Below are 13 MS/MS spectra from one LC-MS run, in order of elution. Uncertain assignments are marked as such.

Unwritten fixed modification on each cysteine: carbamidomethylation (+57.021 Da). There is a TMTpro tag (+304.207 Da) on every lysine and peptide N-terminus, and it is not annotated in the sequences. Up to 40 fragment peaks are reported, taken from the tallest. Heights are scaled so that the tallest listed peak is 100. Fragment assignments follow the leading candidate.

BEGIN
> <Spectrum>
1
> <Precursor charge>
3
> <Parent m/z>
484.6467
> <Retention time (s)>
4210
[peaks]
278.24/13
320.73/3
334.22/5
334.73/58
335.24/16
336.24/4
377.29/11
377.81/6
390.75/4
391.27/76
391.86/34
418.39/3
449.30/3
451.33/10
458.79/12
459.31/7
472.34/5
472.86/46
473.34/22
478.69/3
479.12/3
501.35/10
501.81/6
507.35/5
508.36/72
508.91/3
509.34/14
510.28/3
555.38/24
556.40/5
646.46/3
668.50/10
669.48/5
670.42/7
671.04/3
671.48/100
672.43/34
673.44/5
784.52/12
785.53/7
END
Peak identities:
451.33 y(1)+
508.36 y(2)+
671.48 y(3)+
784.52 y(4)+
449.30 y(5)++
418.39 b(1)+
555.38 b(2)+
278.24 b(2)++
668.50 b(3)+
334.73 b(3)++
391.27 b(4)++
472.86 b(5)++
501.35 b(6)++
556.40 b(2)+ M+1
669.48 b(3)+ M+1
672.43 y(3)+ M+1
785.53 y(4)+ M+1
Best match: LHLLYGK
Assignment confidence: high

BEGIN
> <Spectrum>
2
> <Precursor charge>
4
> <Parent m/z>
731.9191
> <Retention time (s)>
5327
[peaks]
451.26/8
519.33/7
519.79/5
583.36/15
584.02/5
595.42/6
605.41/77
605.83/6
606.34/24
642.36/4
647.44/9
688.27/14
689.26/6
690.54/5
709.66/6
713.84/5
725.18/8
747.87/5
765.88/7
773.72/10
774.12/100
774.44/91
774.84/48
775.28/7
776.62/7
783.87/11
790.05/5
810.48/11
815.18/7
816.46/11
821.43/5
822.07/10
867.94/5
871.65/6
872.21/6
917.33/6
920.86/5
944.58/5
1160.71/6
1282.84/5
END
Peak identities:
451.26 y(1)+
605.41 y(3)+
519.33 y(4)++
583.36 y(5)++
647.44 y(6)++
822.07 y(8)++
1282.84 b(10)+
816.46 b(12)++
944.58 b(14)++
1160.71 b(15)++
Best match: ASQGISSYLAWYQQKPGK
Assignment confidence: fairly high

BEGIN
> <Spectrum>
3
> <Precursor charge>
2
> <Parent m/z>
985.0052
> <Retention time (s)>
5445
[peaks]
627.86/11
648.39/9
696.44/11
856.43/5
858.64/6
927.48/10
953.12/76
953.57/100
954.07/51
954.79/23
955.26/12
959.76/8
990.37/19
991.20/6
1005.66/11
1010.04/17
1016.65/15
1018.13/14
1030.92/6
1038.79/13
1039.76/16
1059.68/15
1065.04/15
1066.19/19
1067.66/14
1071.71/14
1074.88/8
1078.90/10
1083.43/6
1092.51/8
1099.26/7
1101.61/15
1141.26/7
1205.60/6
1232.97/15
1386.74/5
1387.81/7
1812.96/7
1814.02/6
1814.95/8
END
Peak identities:
696.44 b(3)+
856.43 b(4)+
927.48 b(5)+
1071.71 b(7)+
Best match: FMLCAGSWM[Oxidation]GGK
Assignment confidence: fairly high

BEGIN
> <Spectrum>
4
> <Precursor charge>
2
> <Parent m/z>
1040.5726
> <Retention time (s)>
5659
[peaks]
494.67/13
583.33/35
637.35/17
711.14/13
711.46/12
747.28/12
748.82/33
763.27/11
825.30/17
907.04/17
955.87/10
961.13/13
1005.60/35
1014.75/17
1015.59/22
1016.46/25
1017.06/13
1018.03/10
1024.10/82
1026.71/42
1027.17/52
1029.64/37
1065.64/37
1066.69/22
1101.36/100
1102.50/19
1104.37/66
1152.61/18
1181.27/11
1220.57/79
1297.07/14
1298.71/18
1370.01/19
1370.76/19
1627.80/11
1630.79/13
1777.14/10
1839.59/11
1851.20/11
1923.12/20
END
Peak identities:
637.35 y(2)+
1015.59 y(5)+
1370.01 y(8)+
711.46 b(3)+
1065.64 b(6)+
1152.61 b(7)+
1298.71 b(8)-NH3+
1066.69 b(6)+ M+1
Best match: YNELLQSYQWK
Assignment confidence: fairly high

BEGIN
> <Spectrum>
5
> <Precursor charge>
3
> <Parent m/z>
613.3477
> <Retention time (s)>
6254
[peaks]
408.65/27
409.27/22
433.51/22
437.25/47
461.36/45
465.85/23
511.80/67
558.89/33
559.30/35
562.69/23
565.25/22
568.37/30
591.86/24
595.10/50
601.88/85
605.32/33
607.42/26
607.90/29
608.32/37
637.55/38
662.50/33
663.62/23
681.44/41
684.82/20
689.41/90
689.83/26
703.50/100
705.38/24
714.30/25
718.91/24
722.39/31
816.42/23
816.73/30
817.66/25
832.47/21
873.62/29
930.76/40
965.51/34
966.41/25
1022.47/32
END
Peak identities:
461.36 y(4)+
608.32 y(5)+
722.39 y(6)+
965.51 y(8)+
1022.47 y(9)+
511.80 y(9)++
568.37 y(10)++
703.50 b(4)+
816.73 b(5)+
873.62 b(6)+
930.76 b(7)+
465.85 b(7)++
558.89 b(8)++
689.41 b(10)++
832.47 b(13)++
705.38 y(6)-NH3+
966.41 y(8)+ M+1
Best match: TLLAIGGWNFGTQR
Assignment confidence: high

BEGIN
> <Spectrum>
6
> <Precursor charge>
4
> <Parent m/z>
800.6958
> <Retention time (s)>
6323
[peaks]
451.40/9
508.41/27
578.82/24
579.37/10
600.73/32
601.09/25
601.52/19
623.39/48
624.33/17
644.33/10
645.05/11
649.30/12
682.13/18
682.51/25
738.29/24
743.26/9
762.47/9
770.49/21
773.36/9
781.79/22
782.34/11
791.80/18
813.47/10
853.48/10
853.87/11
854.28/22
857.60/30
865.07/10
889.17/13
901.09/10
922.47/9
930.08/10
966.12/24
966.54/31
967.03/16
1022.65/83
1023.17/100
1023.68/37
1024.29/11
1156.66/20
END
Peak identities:
451.40 y(1)+
508.41 y(2)+
623.39 y(3)+
770.49 y(4)+
1156.66 y(8)+
578.82 y(8)++
966.12 b(11)++
1022.65 b(12)++
857.60 y(5)+ or y(13)++
624.33 y(3)+ M+1
Best match: KENVIFFQQGMLPAMSFDGK
Assignment confidence: fairly high

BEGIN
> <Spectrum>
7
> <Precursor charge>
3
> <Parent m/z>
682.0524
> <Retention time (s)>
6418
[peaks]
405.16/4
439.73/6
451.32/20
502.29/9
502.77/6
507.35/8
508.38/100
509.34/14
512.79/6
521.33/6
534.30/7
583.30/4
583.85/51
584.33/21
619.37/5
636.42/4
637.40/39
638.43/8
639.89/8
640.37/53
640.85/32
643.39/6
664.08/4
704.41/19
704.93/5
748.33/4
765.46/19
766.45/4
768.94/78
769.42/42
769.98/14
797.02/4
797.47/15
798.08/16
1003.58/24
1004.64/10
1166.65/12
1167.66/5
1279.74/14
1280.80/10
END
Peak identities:
451.32 y(1)+
508.38 y(2)+
637.40 y(3)+
765.46 y(4)+
439.73 y(5)++
521.33 y(6)++
1003.58 b(5)+
502.29 b(5)++
1166.65 b(6)+
583.85 b(6)++
1279.74 b(7)+
640.37 b(7)++
704.41 b(8)++
768.94 b(9)++
797.47 b(10)++
619.37 y(3)-H2O+
509.34 y(2)+ M+1
638.43 y(3)+ M+1
766.45 y(4)+ M+1
1004.64 b(5)+ M+1
1167.66 b(6)+ M+1
1280.80 b(7)+ M+1
Best match: YQFFIYLQEGK
Assignment confidence: high

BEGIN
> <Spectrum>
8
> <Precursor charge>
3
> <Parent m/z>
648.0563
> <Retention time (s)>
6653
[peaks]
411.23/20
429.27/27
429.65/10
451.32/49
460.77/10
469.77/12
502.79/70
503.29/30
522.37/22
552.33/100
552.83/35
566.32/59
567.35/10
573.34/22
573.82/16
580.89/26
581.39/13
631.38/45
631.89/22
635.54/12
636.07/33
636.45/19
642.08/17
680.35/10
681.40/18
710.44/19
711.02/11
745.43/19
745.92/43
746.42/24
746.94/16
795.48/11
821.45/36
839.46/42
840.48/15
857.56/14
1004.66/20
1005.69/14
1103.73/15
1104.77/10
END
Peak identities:
451.32 y(1)+
566.32 y(2)+
681.40 y(3)+
839.46 y(5)+
469.77 y(6)++
857.56 b(5)+
1004.66 b(6)+
502.79 b(6)++
1103.73 b(7)+
552.33 b(7)++
580.89 b(8)++
631.38 b(9)++
746.42 b(11)++
821.45 y(5)-H2O+
460.77 y(6)-H2O++
642.08 precursor-H2O+++
567.35 y(2)+ M+1
840.48 y(5)+ M+1
1005.69 b(6)+ M+1
1104.77 b(7)+ M+1
Best match: VLINLFVGTDDK
Assignment confidence: high

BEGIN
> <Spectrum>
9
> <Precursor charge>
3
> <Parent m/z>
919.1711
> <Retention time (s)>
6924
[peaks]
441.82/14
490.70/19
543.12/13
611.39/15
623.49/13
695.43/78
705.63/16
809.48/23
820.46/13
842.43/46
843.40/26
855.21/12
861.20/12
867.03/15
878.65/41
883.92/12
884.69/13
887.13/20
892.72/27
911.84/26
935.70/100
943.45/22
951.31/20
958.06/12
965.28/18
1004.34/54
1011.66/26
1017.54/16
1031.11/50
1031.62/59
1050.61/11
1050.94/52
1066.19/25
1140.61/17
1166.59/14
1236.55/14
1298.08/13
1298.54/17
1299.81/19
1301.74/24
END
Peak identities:
695.43 y(3)+
842.43 y(4)+
1050.61 y(6)+
1011.66 b(5)+
1236.55 b(7)+
1031.11 b(14)++
843.40 y(4)+ M+1
Best match: WFMLEQPEIQVAHFPFK
Assignment confidence: fairly high

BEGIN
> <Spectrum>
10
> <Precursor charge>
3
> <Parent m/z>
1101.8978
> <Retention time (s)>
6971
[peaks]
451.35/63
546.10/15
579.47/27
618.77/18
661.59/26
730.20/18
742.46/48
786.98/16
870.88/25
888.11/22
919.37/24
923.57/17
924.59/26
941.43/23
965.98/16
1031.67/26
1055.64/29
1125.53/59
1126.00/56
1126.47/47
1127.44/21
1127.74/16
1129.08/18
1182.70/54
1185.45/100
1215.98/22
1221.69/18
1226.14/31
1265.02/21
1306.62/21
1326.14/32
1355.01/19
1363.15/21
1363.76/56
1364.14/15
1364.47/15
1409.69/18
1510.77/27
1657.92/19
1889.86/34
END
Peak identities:
451.35 y(1)+
579.47 y(2)+
742.46 y(3)+
941.43 y(5)+
1409.69 b(11)+
1510.77 b(12)+
1657.92 b(13)+
1126.00 b(18)++
1363.15 b(22)++
923.57 y(5)-H2O+
924.59 y(5)-NH3+
Best match: YYGGGYGSTQATFM[Oxidation]VFQALAQYQK
Assignment confidence: fairly high

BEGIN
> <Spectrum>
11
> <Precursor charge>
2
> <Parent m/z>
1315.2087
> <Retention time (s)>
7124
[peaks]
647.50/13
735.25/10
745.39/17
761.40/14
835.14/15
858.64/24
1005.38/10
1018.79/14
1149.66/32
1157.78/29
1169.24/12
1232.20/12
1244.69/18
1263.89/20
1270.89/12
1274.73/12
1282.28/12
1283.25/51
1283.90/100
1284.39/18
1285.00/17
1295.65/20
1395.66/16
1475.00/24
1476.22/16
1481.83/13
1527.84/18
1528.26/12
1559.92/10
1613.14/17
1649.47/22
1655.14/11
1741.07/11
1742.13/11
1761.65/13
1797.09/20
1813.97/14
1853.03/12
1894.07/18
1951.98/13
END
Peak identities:
745.39 y(3)+
858.64 y(4)+
647.50 b(3)+
1018.79 b(7)+
1149.66 b(8)+
1395.66 b(10)+
Best match: NLDSNAVMVM[Oxidation]VNYIFFK
Assignment confidence: medium
Next best: NLDSNAVM[Oxidation]VMVNYIFFK (very low)

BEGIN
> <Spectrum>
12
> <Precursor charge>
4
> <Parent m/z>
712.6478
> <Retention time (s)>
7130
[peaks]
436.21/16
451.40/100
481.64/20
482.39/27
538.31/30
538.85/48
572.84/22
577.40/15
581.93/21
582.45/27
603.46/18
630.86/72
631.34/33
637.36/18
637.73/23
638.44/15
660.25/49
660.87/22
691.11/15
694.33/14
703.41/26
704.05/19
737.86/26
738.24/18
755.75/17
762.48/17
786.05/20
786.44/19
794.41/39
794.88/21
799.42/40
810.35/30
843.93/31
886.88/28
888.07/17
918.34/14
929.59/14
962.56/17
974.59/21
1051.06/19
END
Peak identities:
451.40 y(1)+
637.36 y(2)+
630.86 y(9)++
786.05 y(11)++
843.93 y(12)++
886.88 y(13)++
962.56 b(6)+
794.41 b(11)++
Best match: ATLVCLISDFYPGAVEVAWK
Assignment confidence: fairly high

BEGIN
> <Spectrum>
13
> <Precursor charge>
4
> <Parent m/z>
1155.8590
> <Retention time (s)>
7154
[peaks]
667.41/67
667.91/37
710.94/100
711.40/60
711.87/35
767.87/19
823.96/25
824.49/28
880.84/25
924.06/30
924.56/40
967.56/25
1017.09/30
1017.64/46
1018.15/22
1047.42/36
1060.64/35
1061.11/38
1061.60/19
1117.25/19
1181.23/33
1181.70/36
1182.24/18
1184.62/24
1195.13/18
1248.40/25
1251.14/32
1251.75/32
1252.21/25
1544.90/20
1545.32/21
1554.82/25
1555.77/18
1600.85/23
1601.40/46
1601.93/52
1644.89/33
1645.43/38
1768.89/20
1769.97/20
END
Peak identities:
667.41 y(9)++
710.94 y(10)++
767.87 y(11)++
823.96 y(12)++
880.84 y(13)++
924.06 y(14)++
967.56 y(15)++
1060.64 y(17)++
1117.25 y(18)++
1181.23 y(20)++
1184.62 b(8)+
1554.82 b(12)+
1768.89 b(14)+
1251.14 b(22)++
1600.85 b(29)++
1017.09 y(16)++ or y(27)-H2O+++
1555.77 b(12)+ M+1
1769.97 b(14)+ M+1
Best match: NIEFFGGDPSSVTIFGESAGAISVSSLILSPMAEGLFHK
Assignment confidence: fairly high

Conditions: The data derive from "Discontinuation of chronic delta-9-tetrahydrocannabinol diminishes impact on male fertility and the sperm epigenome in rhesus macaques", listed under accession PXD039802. The sample material stems from Macaca mulatta. The sample: run type: fraction series; material: seminal fluid; mixed conditions: pre-THC, moderate THC, heavy THC and post-discontinuation samples plus pooled reference. Protease used: trypsin. Acquisition was done on Orbitrap Fusion. Fragment tolerance: 0.5 m/z.